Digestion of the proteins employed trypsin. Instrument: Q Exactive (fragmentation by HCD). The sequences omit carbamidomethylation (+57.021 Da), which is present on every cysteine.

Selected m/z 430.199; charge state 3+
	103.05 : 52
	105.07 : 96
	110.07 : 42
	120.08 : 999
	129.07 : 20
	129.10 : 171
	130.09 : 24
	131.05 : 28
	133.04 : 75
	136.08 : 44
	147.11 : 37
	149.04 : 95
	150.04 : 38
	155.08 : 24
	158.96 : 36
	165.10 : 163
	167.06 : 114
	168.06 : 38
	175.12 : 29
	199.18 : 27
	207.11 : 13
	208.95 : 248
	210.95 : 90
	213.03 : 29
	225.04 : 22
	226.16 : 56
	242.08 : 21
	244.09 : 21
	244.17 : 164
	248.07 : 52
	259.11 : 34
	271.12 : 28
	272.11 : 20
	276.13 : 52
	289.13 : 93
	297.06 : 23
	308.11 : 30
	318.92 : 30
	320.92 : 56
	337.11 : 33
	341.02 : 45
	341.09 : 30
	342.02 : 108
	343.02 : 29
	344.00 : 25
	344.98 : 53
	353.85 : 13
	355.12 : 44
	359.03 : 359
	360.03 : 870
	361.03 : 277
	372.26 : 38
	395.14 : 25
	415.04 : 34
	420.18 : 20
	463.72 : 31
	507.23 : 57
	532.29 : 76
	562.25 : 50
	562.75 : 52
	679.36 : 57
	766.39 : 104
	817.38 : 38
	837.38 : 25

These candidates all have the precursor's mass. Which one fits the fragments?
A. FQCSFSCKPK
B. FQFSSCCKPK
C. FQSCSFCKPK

FQSCSFCKPK, choice C.

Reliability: almost certain
Assigned peaks: 147.11 is y1; 244.17 is y2; 372.26 is y3; 532.29 is y4; 679.36 is y5; 766.39 is y6; 463.72 is y7++; 507.23 is y8++; 276.13 is b2; 129.10 is y1-H2O; 130.09 is y1-NH3; 226.16 is y2-H2O; 562.25 is y9-H2O++; 259.11 is b2-NH3; 395.14 is int. CSF; 120.08 is immonium F; 133.04 is immonium C(cam)